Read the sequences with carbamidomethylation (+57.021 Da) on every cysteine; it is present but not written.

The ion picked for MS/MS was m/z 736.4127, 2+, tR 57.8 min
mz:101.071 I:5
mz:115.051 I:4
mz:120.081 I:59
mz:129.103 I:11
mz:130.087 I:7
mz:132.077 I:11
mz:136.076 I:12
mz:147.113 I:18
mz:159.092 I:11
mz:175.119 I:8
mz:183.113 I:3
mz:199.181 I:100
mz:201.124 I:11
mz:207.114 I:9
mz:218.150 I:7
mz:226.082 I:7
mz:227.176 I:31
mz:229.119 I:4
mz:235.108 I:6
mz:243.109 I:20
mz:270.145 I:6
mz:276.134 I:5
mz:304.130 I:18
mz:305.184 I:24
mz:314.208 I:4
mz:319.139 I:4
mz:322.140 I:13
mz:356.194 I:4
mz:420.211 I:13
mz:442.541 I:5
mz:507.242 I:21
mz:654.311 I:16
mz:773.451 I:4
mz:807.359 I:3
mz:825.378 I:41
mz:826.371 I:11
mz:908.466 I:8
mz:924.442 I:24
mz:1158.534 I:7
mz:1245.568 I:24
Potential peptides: {"NQLTEIGQAVISAK": "90%"}
Chemical formula: C63H110N18O22; Calculated monoisotopic mass: 1470.8042 Da; Error: +4.5 ppm; Matched intensity: 20%; Order not shown by the fragments: N1-Q2, T4-I6, G7-I11
Assigned peaks: Imm-Q = 101.071, y1-H2O = 129.103, y1-NH3 = 130.087, y1 = 147.113, y2-NH3 = 201.124, y2 = 218.150, b2-NH3 = 226.082, b2 = 243.109, y3 = 305.184, b3 = 356.194, y8 = 773.451
Likely co-fragmented peptide: IISSFVGNFSDSAK, charge 2, m/z 736.38; its peaks: b2 = 227.176, b3 = 314.208, y4 = 420.211, y5 = 507.242, y6 = 654.311, y8 = 825.378, y9 = 924.442

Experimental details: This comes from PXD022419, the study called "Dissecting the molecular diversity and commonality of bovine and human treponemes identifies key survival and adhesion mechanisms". Recorded for this sample: organism: Treponema sp. T19; material: cell pellet. The digest was prepared with trypsin. Which instrument? Q Exactive.